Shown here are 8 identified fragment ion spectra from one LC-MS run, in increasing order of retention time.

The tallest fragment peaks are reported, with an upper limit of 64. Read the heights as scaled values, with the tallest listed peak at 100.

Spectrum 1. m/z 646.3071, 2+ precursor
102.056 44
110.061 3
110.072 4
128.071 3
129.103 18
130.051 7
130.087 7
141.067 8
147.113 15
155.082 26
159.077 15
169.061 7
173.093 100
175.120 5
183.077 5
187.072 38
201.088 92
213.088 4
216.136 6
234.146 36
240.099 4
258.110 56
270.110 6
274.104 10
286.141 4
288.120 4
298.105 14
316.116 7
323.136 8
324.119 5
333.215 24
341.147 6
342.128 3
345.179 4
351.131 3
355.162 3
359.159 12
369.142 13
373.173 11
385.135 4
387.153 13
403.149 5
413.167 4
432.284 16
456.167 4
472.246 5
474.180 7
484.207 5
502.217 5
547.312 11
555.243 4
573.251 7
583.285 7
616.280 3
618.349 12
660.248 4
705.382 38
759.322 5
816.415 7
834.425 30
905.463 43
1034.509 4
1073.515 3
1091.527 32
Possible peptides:
- AEGEAESADVVSK 99%
Mods: none
Formula: C52H86N14O24
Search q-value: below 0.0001
Measured neutral mass: 1290.600 Da
Residues whose order the peaks leave open: A1-E2
Peak assignments:
102.056 44 imm E
110.061 3 ?
110.072 4 ?
128.071 3 ?
129.103 18 y1-H2O
130.051 7 ?
130.087 7 y1-NH3
141.067 8 internal SA-H2O
147.113 15 y1
155.082 26 ?
159.077 15 internal SA
169.061 7 internal EG-H2O
173.093 100 a2
175.120 5 ?
183.077 5 b2-H2O
187.072 38 internal EG
201.088 92 b2
213.088 4 ?
216.136 6 y2-H2O
234.146 36 y2
240.099 4 b3-H2O
258.110 56 b3
270.110 6 internal AES-H2O
274.104 10 internal SAD
286.141 4 internal ADV
288.120 4 internal AES
298.105 14 internal EGE-H2O
316.116 7 internal EGE
323.136 8 ?
324.119 5 ?
333.215 24 y3
341.147 6 ?
342.128 3 ?
345.179 4 ?
351.131 3 ?
355.162 3 ?
359.159 12 a4
369.142 13 b4-H2O
373.173 11 internal SADV
385.135 4 ?
387.153 13 b4
403.149 5 internal ESAD
413.167 4 ?
432.284 16 y4
456.167 4 ?
472.246 5 ?
474.180 7 ?
484.207 5 ?
502.217 5 ?
547.312 11 y5
555.243 4 ?
573.251 7 ?
583.285 7 ?
616.280 3 ?
618.349 12 y6
660.248 4 ?
705.382 38 y7
759.322 5 ?
816.415 7 y8-H2O
834.425 30 y8
905.463 43 y9
1034.509 4 y10
1073.515 3 y11-H2O
1091.527 32 y11

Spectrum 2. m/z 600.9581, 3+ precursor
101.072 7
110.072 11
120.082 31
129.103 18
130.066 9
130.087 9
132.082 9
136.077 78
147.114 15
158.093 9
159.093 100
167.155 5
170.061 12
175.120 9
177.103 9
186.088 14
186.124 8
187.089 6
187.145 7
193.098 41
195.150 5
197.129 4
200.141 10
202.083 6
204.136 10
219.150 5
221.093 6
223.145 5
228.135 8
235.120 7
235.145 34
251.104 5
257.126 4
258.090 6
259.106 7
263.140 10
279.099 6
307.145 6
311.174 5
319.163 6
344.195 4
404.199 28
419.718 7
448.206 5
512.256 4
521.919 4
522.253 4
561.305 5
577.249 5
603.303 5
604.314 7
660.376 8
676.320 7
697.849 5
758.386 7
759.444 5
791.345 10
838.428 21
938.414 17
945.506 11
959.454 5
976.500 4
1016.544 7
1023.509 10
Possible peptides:
- GYWGSNLGQPHSLPC[+57.0215]K 99%
Mods: carbamidomethylation on C15
Formula: C80H117N23O23S
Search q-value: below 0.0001
Measured neutral mass: 1799.852 Da
Residues whose order the peaks leave open: G1-Y2, G4-L7, G8-Q9, P10-H11, S12-L13
Peak assignments:
101.072 7 imm Q
110.072 11 imm H
120.082 31 ?
129.103 18 y1-H2O
130.066 9 ?
130.087 9 y1-NH3
132.082 9 ?
136.077 78 imm Y
147.114 15 y1
158.093 9 internal GQ-CO
159.093 100 imm W
167.155 5 ?
170.061 12 ?
175.120 9 ?
177.103 9 ?
186.088 14 internal GQ
186.124 8 ?
187.089 6 ?
187.145 7 ?
193.098 41 a2
195.150 5 ?
197.129 4 ?
200.141 10 internal NL-CO
202.083 6 internal SN
204.136 10 ?
219.150 5 ?
221.093 6 b2
223.145 5 ?
228.135 8 internal NL
235.120 7 internal PH
235.145 34 ?
251.104 5 ?
257.126 4 ?
258.090 6 internal PC[+57.0215]
259.106 7 internal GSN
263.140 10 ?
279.099 6 ?
307.145 6 y2
311.174 5 ?
319.163 6 ?
344.195 4 ?
404.199 28 y3
419.718 7 y7 2+
448.206 5 ?
512.256 4 y9 2+
521.919 4 ?
522.253 4 ?
561.305 5 ?
577.249 5 ?
603.303 5 ?
604.314 7 y5
660.376 8 ?
676.320 7 ?
697.849 5 y13 2+
758.386 7 ?
759.444 5 ?
791.345 10 ?
838.428 21 y7
938.414 17 ?
945.506 11 ?
959.454 5 ?
976.500 4 ?
1016.544 7 ?
1023.509 10 y9
Probably co-isolated: VYFDVEEDGK, charge 2, m/z 600.78; its peaks: y2 204.136, b2 263.140, y3 319.163, y4 448.206, y5 577.249, y6 676.320, y7 791.345, y8 938.414

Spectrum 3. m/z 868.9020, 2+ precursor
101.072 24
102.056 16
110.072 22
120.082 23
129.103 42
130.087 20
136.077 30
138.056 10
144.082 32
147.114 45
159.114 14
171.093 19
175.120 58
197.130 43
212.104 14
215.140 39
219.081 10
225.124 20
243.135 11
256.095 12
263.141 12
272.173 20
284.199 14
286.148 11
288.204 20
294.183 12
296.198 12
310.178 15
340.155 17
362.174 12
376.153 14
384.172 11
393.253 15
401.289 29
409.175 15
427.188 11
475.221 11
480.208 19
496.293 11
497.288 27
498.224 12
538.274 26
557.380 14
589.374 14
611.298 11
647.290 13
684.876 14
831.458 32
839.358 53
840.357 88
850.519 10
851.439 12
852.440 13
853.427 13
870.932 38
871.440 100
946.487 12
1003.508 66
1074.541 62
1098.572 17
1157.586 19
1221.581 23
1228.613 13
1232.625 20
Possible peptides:
- ELDSAM[+15.9949]AGDNC[+57.0215]GVLLR 99%
Mods: oxidation on M6 and carbamidomethylation on C11
Formula: C69H117N21O27S2
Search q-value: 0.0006
Measured neutral mass: 1735.789 Da
Residues whose order the peaks leave open: E1-L2, D3-A5, N10-C11, G12-V13
Peak assignments:
101.072 24 ?
102.056 16 a1
110.072 22 ?
120.082 23 ?
129.103 42 ?
130.087 20 ?
136.077 30 ?
138.056 10 ?
144.082 32 ?
147.114 45 ?
159.114 14 ?
171.093 19 ?
175.120 58 y1
197.130 43 ?
212.104 14 ?
215.140 39 a2
219.081 10 ?
225.124 20 b2-H2O
243.135 11 b2
256.095 12 ?
263.141 12 ?
272.173 20 ?
284.199 14 ?
286.148 11 ?
288.204 20 y2
294.183 12 ?
296.198 12 ?
310.178 15 ?
340.155 17 b3-H2O
362.174 12 ?
376.153 14 ?
384.172 11 ?
393.253 15 ?
401.289 29 y3
409.175 15 ?
427.188 11 b4-H2O
475.221 11 ?
480.208 19 ?
496.293 11 ?
497.288 27 ?
498.224 12 b5-H2O
538.274 26 ?
557.380 14 y5
589.374 14 ?
611.298 11 y11 2+
647.290 13 ?
684.876 14 ?
831.458 32 y7
839.358 53 ?
840.357 88 ?
850.519 10 ?
851.439 12 ?
852.440 13 ?
853.427 13 ?
870.932 38 ?
871.440 100 ?
946.487 12 y8
1003.508 66 y9
1074.541 62 y10
1098.572 17 ?
1157.586 19 y11-CH4SO
1221.581 23 y11
1228.613 13 y12-CH4SO
1232.625 20 ?

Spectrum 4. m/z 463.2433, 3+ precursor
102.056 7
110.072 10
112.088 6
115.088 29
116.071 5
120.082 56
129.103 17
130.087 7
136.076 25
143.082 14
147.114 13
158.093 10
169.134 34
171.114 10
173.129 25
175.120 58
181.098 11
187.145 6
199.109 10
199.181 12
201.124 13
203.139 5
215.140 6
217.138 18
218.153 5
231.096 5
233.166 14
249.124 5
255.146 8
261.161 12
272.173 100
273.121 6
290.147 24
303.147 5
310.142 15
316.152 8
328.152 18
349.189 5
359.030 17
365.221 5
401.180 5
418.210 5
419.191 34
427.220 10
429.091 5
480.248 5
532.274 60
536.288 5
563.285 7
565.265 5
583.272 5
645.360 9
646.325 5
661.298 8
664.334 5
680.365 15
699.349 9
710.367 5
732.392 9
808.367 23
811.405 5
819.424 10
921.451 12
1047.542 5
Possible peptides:
- AAPTEVSSILEDR 99%
Mods: none
Formula: C58H98N16O23
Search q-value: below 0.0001
Measured neutral mass: 1386.708 Da
Residues whose order the peaks leave open: P3-T4, E5-V6
Peak assignments:
102.056 7 imm E
110.072 10 ?
112.088 6 imm R-NH3
115.088 29 a2
116.071 5 ?
120.082 56 ?
129.103 17 ?
130.087 7 ?
136.076 25 ?
143.082 14 b2
147.114 13 ?
158.093 10 y1-NH3
169.134 34 ?
171.114 10 ?
173.129 25 ?
175.120 58 y1
181.098 11 ?
187.145 6 ?
199.109 10 ?
199.181 12 ?
201.124 13 ?
203.139 5 ?
215.140 6 ?
217.138 18 ?
218.153 5 ?
231.096 5 ?
233.166 14 ?
249.124 5 ?
255.146 8 ?
261.161 12 ?
272.173 100 ?
273.121 6 y2-NH3
290.147 24 y2
303.147 5 ?
310.142 15 internal PTE-H2O
316.152 8 internal EVS
328.152 18 internal PTE
349.189 5 ?
359.030 17 ?
365.221 5 ?
401.180 5 y3-H2O
418.210 5 ?
419.191 34 y3
427.220 10 internal PTEV
429.091 5 ?
480.248 5 ?
532.274 60 y4
536.288 5 ?
563.285 7 ?
565.265 5 ?
583.272 5 ?
645.360 9 y5
646.325 5 ?
661.298 8 ?
664.334 5 ?
680.365 15 ?
699.349 9 ?
710.367 5 ?
732.392 9 y6
808.367 23 ?
811.405 5 ?
819.424 10 y7
921.451 12 ?
1047.542 5 y9

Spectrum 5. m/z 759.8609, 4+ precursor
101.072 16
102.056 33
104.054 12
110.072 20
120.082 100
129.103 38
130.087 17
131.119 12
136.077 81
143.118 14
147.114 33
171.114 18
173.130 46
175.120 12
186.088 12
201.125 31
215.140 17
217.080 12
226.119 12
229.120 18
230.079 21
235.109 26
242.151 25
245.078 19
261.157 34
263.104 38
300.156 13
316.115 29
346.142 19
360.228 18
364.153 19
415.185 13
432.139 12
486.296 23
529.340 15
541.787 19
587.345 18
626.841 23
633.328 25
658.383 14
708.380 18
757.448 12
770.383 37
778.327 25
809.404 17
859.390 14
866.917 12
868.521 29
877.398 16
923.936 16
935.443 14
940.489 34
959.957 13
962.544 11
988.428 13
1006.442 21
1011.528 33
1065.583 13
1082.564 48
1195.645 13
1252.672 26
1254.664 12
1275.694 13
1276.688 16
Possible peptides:
- FDTVDEAVELANDSDYGLAAGIHSADVNK 99%
Mods: none
Formula: C130H198N34O50
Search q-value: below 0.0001
Measured neutral mass: 3035.414 Da
Residues whose order the peaks leave open: F1-D2, V4-A7, L10-A11, S14-D15, G21-I22, S24-D26
Peak assignments:
101.072 16 ?
102.056 33 imm E
104.054 12 ?
110.072 20 imm H
120.082 100 imm F
129.103 38 y1-H2O
130.087 17 y1-NH3
131.119 12 ?
136.077 81 imm Y
143.118 14 internal AV-CO
147.114 33 y1
171.114 18 internal AV
173.130 46 internal TV-CO
175.120 12 ?
186.088 12 internal AN
201.125 31 internal TV
215.140 17 ?
217.080 12 ?
226.119 12 ?
229.120 18 internal VE
230.079 21 internal ND
235.109 26 a2
242.151 25 internal GLA
245.078 19 internal DE
261.157 34 y2
263.104 38 b2
300.156 13 internal EAV
316.115 29 internal DEA
346.142 19 b3-H2O
360.228 18 y3
364.153 19 b3
415.185 13 internal VDEA
432.139 12 internal NDSD
486.296 23 ?
529.340 15 ?
541.787 19 y11 2+
587.345 18 ?
626.841 23 y13 2+
633.328 25 y6
658.383 14 ?
708.380 18 y14 2+
757.448 12 ?
770.383 37 y7
778.327 25 b7
809.404 17 y16 2+
859.390 14 b8-H2O
866.917 12 y17 2+
868.521 29 ?
877.398 16 b8
923.936 16 y18 2+
935.443 14 ?
940.489 34 y9
959.957 13 ?
962.544 11 ?
988.428 13 b9-H2O
1006.442 21 b9
1011.528 33 y10
1065.583 13 ?
1082.564 48 y11
1195.645 13 y12
1252.672 26 y13
1254.664 12 ?
1275.694 13 ?
1276.688 16 ?

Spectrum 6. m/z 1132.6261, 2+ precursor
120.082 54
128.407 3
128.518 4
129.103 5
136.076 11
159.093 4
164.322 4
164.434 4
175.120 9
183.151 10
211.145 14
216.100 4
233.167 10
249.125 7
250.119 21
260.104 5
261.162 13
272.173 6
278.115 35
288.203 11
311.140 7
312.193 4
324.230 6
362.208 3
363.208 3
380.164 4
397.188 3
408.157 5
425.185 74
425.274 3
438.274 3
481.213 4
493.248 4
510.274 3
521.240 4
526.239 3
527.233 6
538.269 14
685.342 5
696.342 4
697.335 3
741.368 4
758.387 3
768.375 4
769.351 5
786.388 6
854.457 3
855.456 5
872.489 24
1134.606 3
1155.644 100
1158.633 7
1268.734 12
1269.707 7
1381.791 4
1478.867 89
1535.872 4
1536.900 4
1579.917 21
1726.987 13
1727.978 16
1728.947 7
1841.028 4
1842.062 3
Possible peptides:
- NYFLFTPLLPSVPTGTVELR 99%
Mods: none
Formula: C108H166N24O29
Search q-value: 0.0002
Measured neutral mass: 2263.238 Da
Residues whose order the peaks leave open: N1-Y2, P7-L8, P10-V12, P13-E18
Peak assignments:
120.082 54 imm F
128.407 3 ?
128.518 4 ?
129.103 5 ?
136.076 11 imm Y
159.093 4 ?
164.322 4 ?
164.434 4 ?
175.120 9 y1
183.151 10 internal PL-CO
211.145 14 internal PL
216.100 4 ?
233.167 10 internal FL-CO
249.125 7 internal FT
250.119 21 a2
260.104 5 b2-H2O
261.162 13 internal FL
272.173 6 ?
278.115 35 b2
288.203 11 y2
311.140 7 internal YF
312.193 4 internal TPL
324.230 6 internal PLL
362.208 3 internal LFT
363.208 3 ?
380.164 4 ?
397.188 3 a3
408.157 5 b3-NH3
425.185 74 b3
425.274 3 ?
438.274 3 ?
481.213 4 ?
493.248 4 ?
510.274 3 a4
521.240 4 b4-NH3
526.239 3 ?
527.233 6 ?
538.269 14 b4
685.342 5 b5
696.342 4 ?
697.335 3 ?
741.368 4 ?
758.387 3 a6
768.375 4 b6-H2O
769.351 5 ?
786.388 6 b6
854.457 3 ?
855.456 5 y8-NH3
872.489 24 y8
1134.606 3 ?
1155.644 100 y11
1158.633 7 ?
1268.734 12 y12
1269.707 7 ?
1381.791 4 ?
1478.867 89 y14
1535.872 4 ?
1536.900 4 ?
1579.917 21 y15
1726.987 13 y16
1727.978 16 y16 13C
1728.947 7 ?
1841.028 4 ?
1842.062 3 ?

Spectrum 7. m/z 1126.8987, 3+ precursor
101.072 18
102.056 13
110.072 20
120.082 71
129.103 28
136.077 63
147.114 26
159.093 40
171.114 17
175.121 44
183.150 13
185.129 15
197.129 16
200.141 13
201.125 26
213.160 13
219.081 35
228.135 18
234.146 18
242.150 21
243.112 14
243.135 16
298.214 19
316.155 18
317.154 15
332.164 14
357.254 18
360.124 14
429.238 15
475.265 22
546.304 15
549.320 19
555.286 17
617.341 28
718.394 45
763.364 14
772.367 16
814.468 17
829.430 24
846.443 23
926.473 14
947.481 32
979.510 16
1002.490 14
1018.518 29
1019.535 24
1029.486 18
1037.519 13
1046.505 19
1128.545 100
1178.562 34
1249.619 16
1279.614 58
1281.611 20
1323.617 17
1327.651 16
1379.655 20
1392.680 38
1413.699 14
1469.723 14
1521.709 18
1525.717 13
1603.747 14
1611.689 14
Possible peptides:
- SMIWNSDLVETLELQNLLTC[+57.0215]ATQTAASAAAR 90%
Mods: carbamidomethylation on C20
Formula: C143H236N40O50S2
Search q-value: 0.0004
Measured neutral mass: 3377.674 Da
Residues whose order the peaks leave open: S1-M2, W4-V9, E10-L17, S27-A30
Peak assignments:
101.072 18 imm Q
102.056 13 imm E
110.072 20 ?
120.082 71 ?
129.103 28 ?
136.077 63 ?
147.114 26 ?
159.093 40 imm W
171.114 17 ?
175.121 44 y1
183.150 13 ?
185.129 15 ?
197.129 16 ?
200.141 13 ?
201.125 26 ?
213.160 13 ?
219.081 35 b2
228.135 18 ?
234.146 18 ?
242.150 21 ?
243.112 14 ?
243.135 16 ?
298.214 19 ?
316.155 18 internal SDL
317.154 15 ?
332.164 14 b3
357.254 18 ?
360.124 14 ?
429.238 15 ?
475.265 22 y5
546.304 15 y6
549.320 19 ?
555.286 17 ?
617.341 28 y7
718.394 45 y8
763.364 14 ?
772.367 16 ?
814.468 17 ?
829.430 24 y9-NH3
846.443 23 y9
926.473 14 ?
947.481 32 y10
979.510 16 ?
1002.490 14 ?
1018.518 29 y11
1019.535 24 ?
1029.486 18 b9-NH3
1037.519 13 ?
1046.505 19 b9
1128.545 100 ?
1178.562 34 y12
1249.619 16 ?
1279.614 58 y13
1281.611 20 ?
1323.617 17 ?
1327.651 16 ?
1379.655 20 ?
1392.680 38 y14
1413.699 14 ?
1469.723 14 ?
1521.709 18 ?
1525.717 13 ?
1603.747 14 ?
1611.689 14 ?

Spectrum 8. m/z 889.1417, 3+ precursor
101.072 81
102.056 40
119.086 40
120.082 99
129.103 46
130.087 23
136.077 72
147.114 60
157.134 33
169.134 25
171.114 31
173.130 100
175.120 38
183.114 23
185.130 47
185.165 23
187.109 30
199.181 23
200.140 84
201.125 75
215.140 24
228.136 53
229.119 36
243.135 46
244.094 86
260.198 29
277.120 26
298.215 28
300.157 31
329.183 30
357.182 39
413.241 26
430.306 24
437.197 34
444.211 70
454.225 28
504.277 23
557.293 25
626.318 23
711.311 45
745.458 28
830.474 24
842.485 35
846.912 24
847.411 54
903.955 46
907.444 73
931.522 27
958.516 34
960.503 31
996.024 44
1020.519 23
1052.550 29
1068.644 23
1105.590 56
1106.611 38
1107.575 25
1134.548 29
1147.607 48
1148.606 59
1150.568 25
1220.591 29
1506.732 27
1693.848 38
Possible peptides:
- NIPPMQAGEPVLEAIFEVDANGILK 90%
Mods: none
Formula: C120H193N29O37S
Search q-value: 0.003
Measured neutral mass: 2664.403 Da
Residues whose order the peaks leave open: N1-I2, P3-V11, L12-I15, E17-N21, G22-I23
Peak assignments:
101.072 81 imm Q
102.056 40 imm E
119.086 40 ?
120.082 99 imm F
129.103 46 y1-H2O
130.087 23 y1-NH3
136.077 72 ?
147.114 60 y1
157.134 33 ?
169.134 25 ?
171.114 31 ?
173.130 100 ?
175.120 38 ?
183.114 23 ?
185.130 47 ?
185.165 23 ?
187.109 30 ?
199.181 23 ?
200.140 84 a2
201.125 75 ?
215.140 24 ?
228.136 53 b2
229.119 36 ?
243.135 46 ?
244.094 86 ?
260.198 29 y2
277.120 26 ?
298.215 28 ?
300.157 31 ?
329.183 30 ?
357.182 39 ?
413.241 26 ?
430.306 24 y4
437.197 34 ?
444.211 70 ?
454.225 28 ?
504.277 23 ?
557.293 25 ?
626.318 23 ?
711.311 45 ?
745.458 28 ?
830.474 24 ?
842.485 35 ?
846.912 24 ?
847.411 54 ?
903.955 46 ?
907.444 73 ?
931.522 27 ?
958.516 34 y9
960.503 31 ?
996.024 44 ?
1020.519 23 ?
1052.550 29 ?
1068.644 23 ?
1105.590 56 y10
1106.611 38 ?
1107.575 25 ?
1134.548 29 b11
1147.607 48 ?
1148.606 59 ?
1150.568 25 ?
1220.591 29 ?
1506.732 27 ?
1693.848 38 ?

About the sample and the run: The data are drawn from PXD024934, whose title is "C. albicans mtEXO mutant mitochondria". The sample comes from Candida albicans. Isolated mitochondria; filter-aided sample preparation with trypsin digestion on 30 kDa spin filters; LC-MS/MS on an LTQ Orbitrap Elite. Experimental condition: material: isolated mitochondria; extract: FASP trypsin digest. enzyme=trypsin. Fragmentation by HCD; spectra measured on LTQ Orbitrap Elite.